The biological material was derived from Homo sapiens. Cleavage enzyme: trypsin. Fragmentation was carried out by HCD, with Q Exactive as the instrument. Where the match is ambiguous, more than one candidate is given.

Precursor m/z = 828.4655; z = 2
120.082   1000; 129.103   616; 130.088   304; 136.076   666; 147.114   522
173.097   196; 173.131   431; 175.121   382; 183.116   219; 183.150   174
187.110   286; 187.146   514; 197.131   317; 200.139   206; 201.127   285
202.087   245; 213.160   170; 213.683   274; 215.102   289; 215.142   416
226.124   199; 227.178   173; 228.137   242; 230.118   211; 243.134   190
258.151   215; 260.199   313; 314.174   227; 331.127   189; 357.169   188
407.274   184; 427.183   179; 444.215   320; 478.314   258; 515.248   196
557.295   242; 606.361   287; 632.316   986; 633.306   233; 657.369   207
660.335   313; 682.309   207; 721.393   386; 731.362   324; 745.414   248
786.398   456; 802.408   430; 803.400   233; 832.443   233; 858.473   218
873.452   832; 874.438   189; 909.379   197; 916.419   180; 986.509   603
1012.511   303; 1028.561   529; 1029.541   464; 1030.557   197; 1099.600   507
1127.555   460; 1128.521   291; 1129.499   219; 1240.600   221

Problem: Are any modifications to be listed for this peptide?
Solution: No modifications to list.

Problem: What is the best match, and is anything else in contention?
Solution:
- SNELLLLAAAGEGLER	confident

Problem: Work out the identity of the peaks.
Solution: y1 (175.121), b2 (202.087), b3 (331.127), b4-NH3 (427.183), b4 (444.215), b5 (557.295), y6 (660.335), y7 (731.362), y8 (802.408), y9 (873.452), y10 (986.509), y11 (1099.600)